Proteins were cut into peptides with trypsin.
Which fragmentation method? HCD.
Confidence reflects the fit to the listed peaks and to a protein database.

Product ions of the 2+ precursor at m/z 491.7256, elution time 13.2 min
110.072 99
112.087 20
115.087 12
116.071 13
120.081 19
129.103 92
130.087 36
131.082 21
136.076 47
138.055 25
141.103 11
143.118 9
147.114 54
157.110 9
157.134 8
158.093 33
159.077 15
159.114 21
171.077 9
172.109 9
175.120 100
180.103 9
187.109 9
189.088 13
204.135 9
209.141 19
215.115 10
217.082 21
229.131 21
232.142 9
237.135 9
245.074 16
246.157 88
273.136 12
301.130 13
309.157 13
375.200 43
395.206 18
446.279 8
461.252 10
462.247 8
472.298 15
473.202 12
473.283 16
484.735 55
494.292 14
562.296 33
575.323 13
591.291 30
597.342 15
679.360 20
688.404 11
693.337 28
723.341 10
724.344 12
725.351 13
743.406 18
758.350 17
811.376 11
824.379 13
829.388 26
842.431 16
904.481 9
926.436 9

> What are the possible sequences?
SAMMTTANR, 98%

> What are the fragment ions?
175.120  y1
461.252  y4
562.296  y5
693.337  y6
824.379  y7
159.077  b2
157.110  y1-H2O
158.093  y1-NH3
273.136  y5-NH3++
131.082  a2
112.087  Imm-R-NH3

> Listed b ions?
b2.

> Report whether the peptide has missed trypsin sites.
Missed sites: 0.

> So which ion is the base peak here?
The signal at m/z 175.120 corresponds to y1, namely the last residue (R), charge 1+.

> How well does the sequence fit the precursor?
The expected m/z is 491.7259, making the error -0.5 ppm.